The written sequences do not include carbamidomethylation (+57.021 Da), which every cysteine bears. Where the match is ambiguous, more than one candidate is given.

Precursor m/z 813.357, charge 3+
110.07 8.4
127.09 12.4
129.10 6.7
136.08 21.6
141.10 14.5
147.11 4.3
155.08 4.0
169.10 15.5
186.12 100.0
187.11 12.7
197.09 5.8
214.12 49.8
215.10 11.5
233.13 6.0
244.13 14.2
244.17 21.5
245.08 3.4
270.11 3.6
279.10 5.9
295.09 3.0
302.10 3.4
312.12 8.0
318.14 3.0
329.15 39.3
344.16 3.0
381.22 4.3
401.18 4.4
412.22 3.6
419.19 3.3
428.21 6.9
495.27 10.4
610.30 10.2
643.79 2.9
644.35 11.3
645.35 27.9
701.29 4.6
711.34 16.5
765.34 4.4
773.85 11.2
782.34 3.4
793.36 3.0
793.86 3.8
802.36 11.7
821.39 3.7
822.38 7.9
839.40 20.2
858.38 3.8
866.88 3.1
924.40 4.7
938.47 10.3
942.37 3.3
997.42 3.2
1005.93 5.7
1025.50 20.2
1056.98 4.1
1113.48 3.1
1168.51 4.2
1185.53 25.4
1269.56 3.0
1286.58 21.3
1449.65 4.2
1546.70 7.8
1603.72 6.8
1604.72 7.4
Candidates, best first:
- NVDVYDEGPYTCSVQTDNHPK [99%]
Modifications: only the fixed ones
Elemental formula: C103H152N28O39S
Monoisotopic mass: 2437.0492 Da
Explained intensity: 82%
Observed mass: 2437.049 Da
Residues whose order the peaks leave open: N1-V2, T16-D17
Peak assignments:
110.07,immonium H
127.09,internal GP-CO
129.10,y1-H2O
136.08,immonium Y
147.11,y1
155.08,internal GP
169.10,internal SV-H2O
186.12,a2
187.11,internal SV
197.09,b2-NH3
214.12,b2
215.10,internal VD
244.17,y2
245.08,internal DE
279.10,internal YD
302.10,internal DEG
312.12,b3-NH3
318.14,internal GPY
329.15,b3
381.22,y3
419.19,internal GPYT
428.21,b4
495.27,y4
643.79,y11²⁺
711.34,y6
765.34,y13-NH3²⁺
773.85,y13²⁺
793.36,y14-H2O²⁺
793.86,y14-NH3²⁺
802.36,y14²⁺
821.39,y7-H2O
822.38,y7-NH3
839.40,y7
866.88,y15²⁺
924.40,y16²⁺
938.47,y8
997.42,y17-NH3²⁺
1005.93,y17²⁺
1025.50,y9
1168.51,y10-NH3
1185.53,y10
1269.56,y11-NH3
1286.58,y11
1449.65,y12
1546.70,y13
1603.72,y14
1604.72,y14+i

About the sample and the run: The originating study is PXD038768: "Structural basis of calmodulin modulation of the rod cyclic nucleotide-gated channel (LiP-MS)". The sample analysed here came from Bos taurus. Experimental condition: material: rod outer segment membranes. The protease here was trypsin. Fragmentation was carried out by HCD, with Orbitrap Exploris 480 as the instrument.